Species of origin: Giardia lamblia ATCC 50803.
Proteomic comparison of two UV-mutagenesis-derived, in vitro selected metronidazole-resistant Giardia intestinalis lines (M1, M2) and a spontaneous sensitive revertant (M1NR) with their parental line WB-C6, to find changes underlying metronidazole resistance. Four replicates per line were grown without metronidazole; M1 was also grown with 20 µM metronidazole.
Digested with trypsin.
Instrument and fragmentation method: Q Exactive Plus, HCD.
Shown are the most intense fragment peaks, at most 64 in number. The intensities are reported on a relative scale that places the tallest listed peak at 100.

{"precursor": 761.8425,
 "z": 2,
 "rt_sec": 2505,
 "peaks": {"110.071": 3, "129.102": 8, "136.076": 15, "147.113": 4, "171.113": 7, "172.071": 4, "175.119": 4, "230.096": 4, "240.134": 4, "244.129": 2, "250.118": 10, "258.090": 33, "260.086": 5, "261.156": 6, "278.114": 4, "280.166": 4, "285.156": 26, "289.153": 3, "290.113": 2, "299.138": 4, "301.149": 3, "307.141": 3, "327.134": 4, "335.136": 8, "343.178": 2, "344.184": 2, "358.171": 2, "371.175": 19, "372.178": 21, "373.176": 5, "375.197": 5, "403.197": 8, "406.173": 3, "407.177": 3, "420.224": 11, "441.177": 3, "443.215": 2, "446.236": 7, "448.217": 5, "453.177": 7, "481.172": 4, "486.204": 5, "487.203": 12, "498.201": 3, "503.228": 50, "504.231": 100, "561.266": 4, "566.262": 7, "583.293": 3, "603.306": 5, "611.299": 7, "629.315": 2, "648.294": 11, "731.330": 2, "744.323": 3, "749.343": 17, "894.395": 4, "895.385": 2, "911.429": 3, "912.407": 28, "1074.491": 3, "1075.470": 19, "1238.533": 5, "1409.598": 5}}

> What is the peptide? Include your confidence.
IGNYYYTSN[+0.9840]ANNK
Certainty: near certain, 99%
Also possible: nothing close

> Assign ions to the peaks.
y1 +K 147.11, y2 +N 261.16, y3 +N 375.20, y4 +A 446.24, y5 +N[+0.9840] 561.27, y6 +S 648.29, y7 +T 749.34, y8 +Y 912.41, y9 +Y 1075.47, y10 +Y 1238.53, y12 +GN 1409.60, b2 +IG 171.11, b3 +N 285.16, b4 +Y 448.22, y1-H2O 129.10, y2-NH3 244.13, y3-NH3 358.17, y7-H2O 731.33, y8-H2O 894.40, y8-NH3 895.39, a4 420.22, int. GNY 335.14, int. NYY 441.18, int. GNYY 498.20, Imm-Y 136.08